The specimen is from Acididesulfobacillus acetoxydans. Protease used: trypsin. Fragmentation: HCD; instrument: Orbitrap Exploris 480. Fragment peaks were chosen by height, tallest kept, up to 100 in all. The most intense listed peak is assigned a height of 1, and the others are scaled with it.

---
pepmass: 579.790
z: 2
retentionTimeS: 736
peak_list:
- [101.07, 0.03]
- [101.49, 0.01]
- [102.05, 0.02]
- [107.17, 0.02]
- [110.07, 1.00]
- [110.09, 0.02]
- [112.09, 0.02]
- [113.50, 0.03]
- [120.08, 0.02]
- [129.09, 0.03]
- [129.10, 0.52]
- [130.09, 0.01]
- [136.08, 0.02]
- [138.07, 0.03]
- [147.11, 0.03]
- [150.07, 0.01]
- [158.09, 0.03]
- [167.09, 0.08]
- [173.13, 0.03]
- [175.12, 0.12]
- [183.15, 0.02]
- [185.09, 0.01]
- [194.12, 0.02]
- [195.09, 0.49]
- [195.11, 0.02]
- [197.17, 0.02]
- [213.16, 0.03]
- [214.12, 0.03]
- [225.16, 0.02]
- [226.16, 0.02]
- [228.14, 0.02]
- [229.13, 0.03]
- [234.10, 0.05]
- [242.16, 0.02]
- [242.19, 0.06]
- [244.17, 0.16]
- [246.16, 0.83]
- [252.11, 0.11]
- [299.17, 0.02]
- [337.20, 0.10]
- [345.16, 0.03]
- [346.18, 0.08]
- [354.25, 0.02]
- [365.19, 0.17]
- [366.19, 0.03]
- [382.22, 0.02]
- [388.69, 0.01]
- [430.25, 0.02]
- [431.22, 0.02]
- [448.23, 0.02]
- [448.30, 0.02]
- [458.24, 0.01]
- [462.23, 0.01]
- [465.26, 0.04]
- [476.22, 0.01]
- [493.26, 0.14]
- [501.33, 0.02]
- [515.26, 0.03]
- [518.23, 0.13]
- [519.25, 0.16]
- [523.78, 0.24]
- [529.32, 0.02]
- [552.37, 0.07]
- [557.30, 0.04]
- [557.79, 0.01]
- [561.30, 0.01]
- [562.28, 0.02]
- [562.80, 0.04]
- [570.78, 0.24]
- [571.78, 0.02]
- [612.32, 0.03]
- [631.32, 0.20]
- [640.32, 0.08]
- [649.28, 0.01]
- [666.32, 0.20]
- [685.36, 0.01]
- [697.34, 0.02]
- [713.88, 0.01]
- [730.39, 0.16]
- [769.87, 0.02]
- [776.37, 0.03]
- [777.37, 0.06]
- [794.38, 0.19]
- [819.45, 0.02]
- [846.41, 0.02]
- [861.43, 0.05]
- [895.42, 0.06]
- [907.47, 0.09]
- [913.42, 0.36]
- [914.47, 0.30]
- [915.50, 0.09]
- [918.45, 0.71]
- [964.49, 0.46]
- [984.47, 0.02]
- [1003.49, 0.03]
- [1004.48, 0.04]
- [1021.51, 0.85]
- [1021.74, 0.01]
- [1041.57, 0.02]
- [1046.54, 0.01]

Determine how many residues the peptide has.
It contains 11 residues.

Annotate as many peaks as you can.
175.12: y1 | 246.16: y2 | 462.23: y4 | 519.25: y5 | 666.32: y6 | 794.38: y7 | 907.47: y8 | 964.49: y9 | 1021.51: y10 | 195.09: b2 | 252.11: b3 | 365.19: b4 | 493.26: b5 | 640.32: b6 | 697.34: b7 | 913.42: b9 | 158.09: y1-NH3 | 229.13: y2-NH3 | 776.37: y7-H2O | 388.69: y7-H2O^2+ | 1003.49: y10-H2O | 1004.48: y10-NH3 | 234.10: b3-H2O | 476.22: b5-NH3 | 895.42: b9-H2O | 167.09: a2 | 337.20: a4 | 465.26: a5 | 570.78: precursor-H2O^2+ | 228.14: internal-GGL | 299.17: internal-GLQ | 101.07: Imm-Q | 110.07: Imm-H | 112.09: Imm-R-NH3 | 120.08: Imm-F

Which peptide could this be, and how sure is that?
HGGLQFGTDAR
Match probability: 99%

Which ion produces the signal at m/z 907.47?
m/z: 907.47 | Ion: y8 | Description: the last 8 residues (LQFGTDAR), charge 1+